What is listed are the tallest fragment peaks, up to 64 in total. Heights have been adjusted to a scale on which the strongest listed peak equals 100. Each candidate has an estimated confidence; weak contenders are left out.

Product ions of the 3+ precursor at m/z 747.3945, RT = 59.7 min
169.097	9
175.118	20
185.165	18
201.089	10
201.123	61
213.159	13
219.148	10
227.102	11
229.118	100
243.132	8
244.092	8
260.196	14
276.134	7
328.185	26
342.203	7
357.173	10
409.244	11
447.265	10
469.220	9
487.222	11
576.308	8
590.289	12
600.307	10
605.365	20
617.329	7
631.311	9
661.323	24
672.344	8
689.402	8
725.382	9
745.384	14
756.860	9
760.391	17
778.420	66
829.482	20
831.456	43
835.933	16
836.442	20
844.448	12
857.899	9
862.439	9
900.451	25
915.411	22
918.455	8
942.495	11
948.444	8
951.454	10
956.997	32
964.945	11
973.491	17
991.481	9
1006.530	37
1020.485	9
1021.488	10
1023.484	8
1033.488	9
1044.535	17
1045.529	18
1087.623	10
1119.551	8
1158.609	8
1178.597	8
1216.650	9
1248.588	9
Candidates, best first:
  VEVLEDPELEKQPEPVYVK, probability 0.99
Modified residues: none
Molecular formula: C102H162N22O34
Calculated monoisotopic mass: 2239.1624 Da
Share of listed intensity explained: 52%
Bonds covered: 9 of 18
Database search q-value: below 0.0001
Precursor neutral mass: 2239.162 Da
Assigned peaks:
- y3 +YVK, 409.244
- y5 +PV, 605.365
- y7 +PE, 831.456
- y10 +EKQ, 1216.650
- y13²⁺ +PEL, 778.420
- y14²⁺ +D, 835.933
- y15²⁺ +E, 900.451
- y16²⁺ +L, 956.997
- y17²⁺ +V, 1006.530
- b2 +VE, 229.118
- b3 +V, 328.185
- y8-NH3, 942.495
- a2, 201.123
- internal VL-CO, 185.165
- internal VL, 213.159
- internal PE, 227.102
- internal LE, 243.132
- internal EVL, 342.203
- internal PELEKQ, 725.382
- y14²⁺ M+1, 836.442
Probable second peptide in the scan: VTKPPNILIC(+57.02)ADSAVASDNVR, 3+, precursor 747.39. Ions: y1 175.118, y5 590.289, y6 661.323, y7 760.391, y10 1033.488

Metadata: The biological source of the sample is Nasonia vitripennis. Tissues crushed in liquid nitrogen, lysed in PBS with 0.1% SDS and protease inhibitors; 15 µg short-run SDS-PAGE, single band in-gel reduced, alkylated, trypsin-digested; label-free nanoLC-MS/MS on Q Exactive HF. Digestion enzyme: trypsin. Instrument = Q Exactive HF.